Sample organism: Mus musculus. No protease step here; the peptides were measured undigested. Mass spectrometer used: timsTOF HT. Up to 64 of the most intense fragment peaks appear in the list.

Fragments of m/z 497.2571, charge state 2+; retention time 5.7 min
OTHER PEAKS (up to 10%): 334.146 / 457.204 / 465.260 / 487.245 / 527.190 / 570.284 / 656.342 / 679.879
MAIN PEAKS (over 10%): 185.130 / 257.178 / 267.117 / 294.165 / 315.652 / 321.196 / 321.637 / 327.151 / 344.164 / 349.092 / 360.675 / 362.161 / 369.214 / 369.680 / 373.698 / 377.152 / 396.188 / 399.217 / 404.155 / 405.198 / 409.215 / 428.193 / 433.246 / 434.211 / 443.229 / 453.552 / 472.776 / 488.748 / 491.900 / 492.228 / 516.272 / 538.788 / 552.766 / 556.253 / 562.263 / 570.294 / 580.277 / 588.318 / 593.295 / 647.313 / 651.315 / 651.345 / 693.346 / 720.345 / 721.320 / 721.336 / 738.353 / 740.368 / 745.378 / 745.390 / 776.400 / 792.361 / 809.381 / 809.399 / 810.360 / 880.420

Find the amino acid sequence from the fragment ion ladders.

In neutral form, the 2+ precursor at m/z 497.2571 has a mass of 992.500 Da.

y ladder as read from the C-terminus, with water plus a proton (19.018) as the base:
y? 433.246: +414.228 = unidentified residues
y? 580.277: +147.031 = M(+15.99)
y? 651.315: +71.038 = A
y? 738.353: +87.038 = S
y? 809.381: +71.028 = A
y? 880.420: +71.039 = A
Remaining mass between the last y ion and MH+: 113.09 = L/I

Starting from a proton (1.007), the b series reads from the N-terminus:
b2 185.130: +184.123 = possibly A + L/I (order not shown)
b? 776.400: +591.270 = unidentified residues
Going from the last b ion to the whole peptide (MH+ minus water): 199.10 = possibly A + Q (order not shown)

Joining the ladders at b 776.400 and y 433.246: 215.13 = possibly K + S (order not shown)

Result: LAASAM[Oxidation]<gap 215.13><gap 199.10>, incomplete where a mass is shown. Leu and Ile weigh the same, so both are written L.

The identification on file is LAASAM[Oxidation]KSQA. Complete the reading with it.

KS accounts for the 215.13 gap (calc. 215.127).
QA accounts for the 199.10 gap (calc. 199.096).
Whole peptide: calculated 992.496 Da, measured 992.500.

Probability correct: 99%
Ions assigned:
  738.353 y7
  809.381 y8
  880.420 y9
  651.315 y6
  776.400 b8
  580.277 y5
  369.680 y7²⁺
  792.361 y8-NH3
  562.263 y5-H2O
  396.188 y8-H2O²⁺
  488.748 precursor-NH3²⁺
  360.675 y7-H2O²⁺
  433.246 y4
  720.345 y7-H2O
  745.390 y8-CH4SO
  721.320 y7-NH3
  185.130 b2
  377.152 internal ASAM[Oxidation]
  434.211 internal SAM[Oxidation]K
  405.198 y8²⁺
  465.260 precursor-CH4SO²⁺